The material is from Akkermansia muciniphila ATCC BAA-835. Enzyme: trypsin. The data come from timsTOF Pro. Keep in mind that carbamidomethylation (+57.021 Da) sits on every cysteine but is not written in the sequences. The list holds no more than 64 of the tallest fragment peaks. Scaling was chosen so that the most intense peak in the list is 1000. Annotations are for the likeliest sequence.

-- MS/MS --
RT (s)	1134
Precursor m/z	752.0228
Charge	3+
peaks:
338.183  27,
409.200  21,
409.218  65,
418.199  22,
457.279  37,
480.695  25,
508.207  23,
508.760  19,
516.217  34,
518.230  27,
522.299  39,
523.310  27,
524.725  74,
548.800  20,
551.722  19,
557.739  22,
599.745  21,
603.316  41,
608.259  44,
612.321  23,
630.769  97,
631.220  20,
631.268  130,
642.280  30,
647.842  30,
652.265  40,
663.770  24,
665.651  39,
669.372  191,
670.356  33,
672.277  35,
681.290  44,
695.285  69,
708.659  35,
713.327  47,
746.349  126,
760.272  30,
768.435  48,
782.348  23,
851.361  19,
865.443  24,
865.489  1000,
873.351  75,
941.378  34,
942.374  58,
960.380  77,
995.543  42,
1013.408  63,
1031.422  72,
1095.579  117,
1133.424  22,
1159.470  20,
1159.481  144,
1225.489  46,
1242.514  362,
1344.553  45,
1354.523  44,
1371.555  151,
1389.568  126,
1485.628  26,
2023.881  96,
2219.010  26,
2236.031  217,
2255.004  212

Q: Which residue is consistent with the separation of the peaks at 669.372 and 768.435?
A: The separation is 99.063, consistent with valine (V) at residue mass 99.068.

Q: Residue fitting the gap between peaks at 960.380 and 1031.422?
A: The observed gap, 71.042, agrees with the residue mass of alanine (A), 71.037.

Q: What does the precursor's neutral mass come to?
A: 2253.047 Da = 3 × (m/z − 1.00728).

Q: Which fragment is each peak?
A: y2 338.18 | y3 409.22 | y4 522.30 | y5 669.37 | y6 768.44 | y7 865.49 | y9 1095.58 | y10(2+) 612.32 | y11(2+) 647.84 | b5 642.28 | b6 713.33 | b7 873.35 | b8 960.38 | b8(2+) 480.70 | b9 1031.42 | b9(2+) 516.22 | b10 1159.48 | b11(2+) 630.77 | b12 1389.57 | b12(2+) 695.29 | y10-H2O(2+) 603.32 | b8-H2O 942.37 | b9-H2O 1013.41 | b11-H2O 1242.51 | b12-H2O 1371.56 | parent-NH3(3+) 746.35 | PVFL internal 457.28 | b11(2+) 13C 631.27

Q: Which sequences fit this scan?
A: IEHFDACSAQTEPVFLAYR (high)

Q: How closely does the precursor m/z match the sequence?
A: The theoretical value, m/z 752.0248, yields a relative error of -2.6 ppm.

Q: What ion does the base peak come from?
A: At m/z 865.489: y7, corresponding to the last 7 residues (PVFLAYR), charge 1+.

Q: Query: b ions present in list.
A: b5, b6, b7, b8, b9, b10, b11 and b12.